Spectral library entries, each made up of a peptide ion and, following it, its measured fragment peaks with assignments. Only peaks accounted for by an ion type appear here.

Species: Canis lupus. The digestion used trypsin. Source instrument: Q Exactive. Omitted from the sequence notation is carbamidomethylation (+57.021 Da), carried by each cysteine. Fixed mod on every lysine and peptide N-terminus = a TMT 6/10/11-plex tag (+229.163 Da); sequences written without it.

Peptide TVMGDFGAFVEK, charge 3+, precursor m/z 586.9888
MZ = 102.05 rel = 28 ion = immonium E
MZ = 104.05 rel = 27 ion = immonium M
MZ = 120.08 rel = 999 ion = immonium F
MZ = 230.17 rel = 267 ion = cleaved tag
MZ = 331.22 rel = 66 ion = b1
MZ = 376.28 rel = 243 ion = y1
MZ = 430.29 rel = 87 ion = b2
MZ = 487.31 rel = 45 ion = y2-18
MZ = 505.32 rel = 406 ion = y2
MZ = 561.32 rel = 46 ion = b3
MZ = 604.39 rel = 180 ion = y3
MZ = 618.35 rel = 31 ion = b4
MZ = 733.38 rel = 278 ion = b5
MZ = 751.45 rel = 68 ion = y4
MZ = 880.44 rel = 53 ion = b6
MZ = 937.46 rel = 171 ion = b7
MZ = 980.50 rel = 38 ion = a8
MZ = 1008.50 rel = 139 ion = b8
Certainty: very high, 99%

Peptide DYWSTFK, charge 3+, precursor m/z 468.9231
MZ = 120.08 rel = 555 ion = immonium F
MZ = 136.08 rel = 651 ion = immonium Y
MZ = 159.09 rel = 814 ion = immonium W
MZ = 230.17 rel = 470 ion = cleaved tag
MZ = 262.18 rel = 31 ion = y2^2
MZ = 345.20 rel = 544 ion = b1
MZ = 376.28 rel = 999 ion = y1
MZ = 480.27 rel = 278 ion = a2
MZ = 508.26 rel = 507 ion = b2
MZ = 523.34 rel = 481 ion = y2
MZ = 624.39 rel = 123 ion = y3
MZ = 666.34 rel = 95 ion = a3
MZ = 694.34 rel = 125 ion = b3
MZ = 711.43 rel = 71 ion = y4
MZ = 763.36 rel = 138 ion = b4-18
MZ = 781.37 rel = 57 ion = b4
MZ = 864.41 rel = 37 ion = b5-18
Certainty: very high, 99%

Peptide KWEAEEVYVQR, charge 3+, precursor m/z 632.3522
MZ = 101.07 rel = 99 ion = immonium Q
MZ = 102.05 rel = 87 ion = immonium E
MZ = 112.09 rel = 110 ion = immonium R-17
MZ = 136.08 rel = 644 ion = immonium Y
MZ = 159.09 rel = 93 ion = immonium W
MZ = 175.12 rel = 685 ion = y1
MZ = 230.17 rel = 999 ion = cleaved tag
MZ = 286.15 rel = 129 ion = y2-17
MZ = 294.22 rel = 145 ion = b1^2
MZ = 451.78 rel = 291 ion = b3^2
MZ = 487.30 rel = 65 ion = b4^2
MZ = 551.82 rel = 191 ion = b5^2
MZ = 565.31 rel = 111 ion = y4
MZ = 616.34 rel = 616 ion = b6^2
MZ = 626.35 rel = 67 ion = precursor-18^3
MZ = 664.38 rel = 117 ion = y5
MZ = 665.87 rel = 353 ion = b7^2
MZ = 747.40 rel = 208 ion = b8^2
MZ = 922.46 rel = 85 ion = y7
MZ = 993.50 rel = 154 ion = y8
MZ = 1308.63 rel = 113 ion = y10
Certainty: very high, 99%

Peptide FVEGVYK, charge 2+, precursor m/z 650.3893
MZ = 102.05 rel = 26 ion = immonium E
MZ = 120.08 rel = 63 ion = immonium F
MZ = 136.08 rel = 142 ion = immonium Y
MZ = 230.17 rel = 999 ion = cleaved tag
MZ = 286.14 rel = 30 ion = internal VEG
MZ = 349.24 rel = 168 ion = a1
MZ = 376.28 rel = 270 ion = y1
MZ = 377.24 rel = 362 ion = b1
MZ = 448.31 rel = 70 ion = a2
MZ = 476.31 rel = 174 ion = b2
MZ = 539.34 rel = 223 ion = y2
MZ = 577.36 rel = 33 ion = a3
MZ = 605.35 rel = 155 ion = b3
MZ = 638.41 rel = 41 ion = y3
MZ = 641.39 rel = 23 ion = precursor-18^2
MZ = 641.88 rel = 15 ion = precursor-17^2
MZ = 662.37 rel = 147 ion = b4
MZ = 695.43 rel = 199 ion = y4
MZ = 733.45 rel = 83 ion = a5
MZ = 761.44 rel = 134 ion = b5
MZ = 806.47 rel = 24 ion = y5-18
MZ = 824.47 rel = 156 ion = y5
MZ = 923.54 rel = 136 ion = y6
Certainty: very high, 99%